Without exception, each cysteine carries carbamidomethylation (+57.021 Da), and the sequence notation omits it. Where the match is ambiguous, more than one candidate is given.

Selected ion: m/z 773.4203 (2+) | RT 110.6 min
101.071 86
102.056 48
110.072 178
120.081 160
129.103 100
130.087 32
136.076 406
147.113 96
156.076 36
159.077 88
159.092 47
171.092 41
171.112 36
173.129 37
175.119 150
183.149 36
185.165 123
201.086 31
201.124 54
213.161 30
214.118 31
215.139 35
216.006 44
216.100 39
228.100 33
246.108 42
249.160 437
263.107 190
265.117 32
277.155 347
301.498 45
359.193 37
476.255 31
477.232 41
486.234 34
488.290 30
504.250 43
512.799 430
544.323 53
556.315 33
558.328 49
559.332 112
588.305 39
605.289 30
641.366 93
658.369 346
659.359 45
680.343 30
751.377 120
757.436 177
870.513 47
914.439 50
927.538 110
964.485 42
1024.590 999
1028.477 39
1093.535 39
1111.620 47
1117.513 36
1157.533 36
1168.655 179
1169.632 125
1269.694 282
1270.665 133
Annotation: [(175.119, "y(1) +R"), (544.323, "y(5)"), (658.369, "y(6) +N"), (757.436, "y(7) +V"), (870.513, "y(8) +L"), (927.538, "y(9) +G"), (1024.590, "y(10) +P"), (512.799, "y(10)^2"), (1111.620, "y(11) +S"), (556.315, "y(11)^2"), (1168.655, "y(12) +G"), (1269.694, "y(13) +T"), (277.155, "b(2) +LY"), (504.250, "b(5)-H2O"), (249.160, "a(2)"), (159.077, "TG internal"), (171.112, "GL internal"), (185.165, "LV-CO internal"), (213.161, "LV internal"), (214.118, "VN internal"), (228.100, "TGS-H2O internal"), (246.108, "TGS internal"), (265.117, "YT internal"), (101.071, "Q immonium"), (136.076, "Y immonium")]
Interpretation: LYTGSPGLVNGLQAR
Certainty: 99%
Mods: none | Chemical formula: C68H112N20O21 | Theoretical neutral mass: 1544.8311 Da | Error: -3.3 ppm | Share of listed intensity explained: 65% | Protein's organism: Gallus gallus | Observed mass: 1544.826 Da | Stretches of unproven order: L1-Y2, G11-A14

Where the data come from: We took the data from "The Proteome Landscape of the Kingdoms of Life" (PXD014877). The sample: organism: Gallus gallus; fraction: high-pH fraction 7. The protein sample was treated with trypsin for digestion. For these measurements the instrument was Q Exactive and fragmentation was done by HCD.